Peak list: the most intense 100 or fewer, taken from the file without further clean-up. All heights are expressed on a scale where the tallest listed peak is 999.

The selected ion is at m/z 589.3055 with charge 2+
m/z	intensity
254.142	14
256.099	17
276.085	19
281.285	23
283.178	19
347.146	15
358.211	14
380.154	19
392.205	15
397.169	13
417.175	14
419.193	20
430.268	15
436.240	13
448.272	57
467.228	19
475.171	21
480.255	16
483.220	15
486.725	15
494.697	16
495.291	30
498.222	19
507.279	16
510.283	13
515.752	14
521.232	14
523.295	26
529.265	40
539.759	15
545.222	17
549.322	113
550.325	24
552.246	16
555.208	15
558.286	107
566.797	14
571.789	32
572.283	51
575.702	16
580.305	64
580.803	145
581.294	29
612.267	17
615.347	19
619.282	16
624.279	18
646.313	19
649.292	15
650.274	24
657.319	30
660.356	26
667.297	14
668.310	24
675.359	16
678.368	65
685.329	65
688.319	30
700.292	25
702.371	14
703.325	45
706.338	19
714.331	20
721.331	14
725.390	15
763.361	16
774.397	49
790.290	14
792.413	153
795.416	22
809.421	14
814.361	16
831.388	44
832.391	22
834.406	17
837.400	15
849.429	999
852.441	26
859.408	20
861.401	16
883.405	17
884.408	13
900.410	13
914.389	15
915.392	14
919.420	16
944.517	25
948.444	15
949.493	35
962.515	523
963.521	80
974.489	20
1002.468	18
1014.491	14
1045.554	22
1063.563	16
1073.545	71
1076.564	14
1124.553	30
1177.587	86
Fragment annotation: y4 448.27; y5 +T 549.32; y6 +E 678.37; y7 +N 792.41; y8 +G 849.43; y9 +I 962.52; y10 +T 1063.56; y4-H2O 430.27; y6-H2O 660.36; y7-H2O 774.40; y9-H2O 944.52; y10-H2O 1045.55; b5-NH3 483.22; b6-NH3 612.27; b9-H2O 900.41; precursor-H2O 2+ 580.31; y5 13C 550.33; y9 13C 963.52
Possible peptides:
1) NTIGNETSTIK (0.99)
Mods: none
Explained intensity: 53%
Bonds covered: 7 of 10
From protein: Phosphoribosylformylglycinamidine synthase (purL, A0A1J7BM76)
Organism: Flavobacterium johnsoniae
Measured neutral mass: 1176.596 Da
Residues whose order the peaks leave open: S8-K11

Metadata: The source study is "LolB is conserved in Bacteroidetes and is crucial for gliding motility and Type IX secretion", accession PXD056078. The sample material stems from Flavobacterium johnsoniae. enzyme=trypsin. For these measurements the instrument was timsTOF Pro.